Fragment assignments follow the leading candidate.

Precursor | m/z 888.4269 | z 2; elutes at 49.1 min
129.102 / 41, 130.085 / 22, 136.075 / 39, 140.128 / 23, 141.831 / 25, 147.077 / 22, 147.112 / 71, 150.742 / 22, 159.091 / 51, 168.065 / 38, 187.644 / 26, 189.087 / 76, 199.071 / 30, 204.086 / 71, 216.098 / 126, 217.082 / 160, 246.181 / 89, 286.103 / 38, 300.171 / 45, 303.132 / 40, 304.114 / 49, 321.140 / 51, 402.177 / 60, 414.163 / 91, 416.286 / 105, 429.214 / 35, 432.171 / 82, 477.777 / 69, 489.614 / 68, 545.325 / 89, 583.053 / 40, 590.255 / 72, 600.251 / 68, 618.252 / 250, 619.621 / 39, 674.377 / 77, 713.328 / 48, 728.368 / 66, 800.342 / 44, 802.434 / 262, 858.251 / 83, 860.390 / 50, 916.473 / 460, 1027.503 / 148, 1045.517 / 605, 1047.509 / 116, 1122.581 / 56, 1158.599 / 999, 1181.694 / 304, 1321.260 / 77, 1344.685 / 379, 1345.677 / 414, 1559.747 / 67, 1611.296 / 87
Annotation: 147.112 y1 +K | 246.181 y2 +V | 416.286 y4 +GI | 545.325 y5 +E | 674.377 y6 +E | 802.434 y8 +GA | 916.473 y9 +N | 1045.517 y10 +E | 1158.599 y11 +L | 1344.685 y12 +W | 217.082 b2 +SE | 304.114 b3 +S | 432.171 b4 +Q | 618.252 b5 +W | 129.102 y1-H2O | 130.085 y1-NH3 | 1027.503 y10-H2O | 199.071 b2-H2O | 286.103 b3-H2O | 414.163 b4-H2O | 713.328 b6-H2O | 189.087 a2 | 590.255 a5 | 216.098 SQ internal | 300.171 WL internal | 402.177 SQW internal | 429.214 WLE internal | 159.091 W immonium | 1345.677 y12 13C
Candidate: SESQWLENGAEEGIVK, probability 99%
PTMs: none; Formula: C76H118N20O29; Precursor error: +1.1 ppm; Share of listed intensity explained: 76%; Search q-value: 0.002; Stretches of unproven order: S1-E2, G9-A10, G13-I14

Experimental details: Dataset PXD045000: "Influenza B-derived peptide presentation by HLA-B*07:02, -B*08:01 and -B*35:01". Origin (species): Homo sapiens. Recorded for this sample: strain: C1R.B*07:02; material: B-lymphoblastoid cells; genotype: transfected with HLA-B*07:02; treatment: uninfected; extract: HLA class I peptides immunopurified with W6/32 antibody; fraction: pool 8. These peptides were analyzed without prior protease digestion. Acquisition instrument: Q Exactive.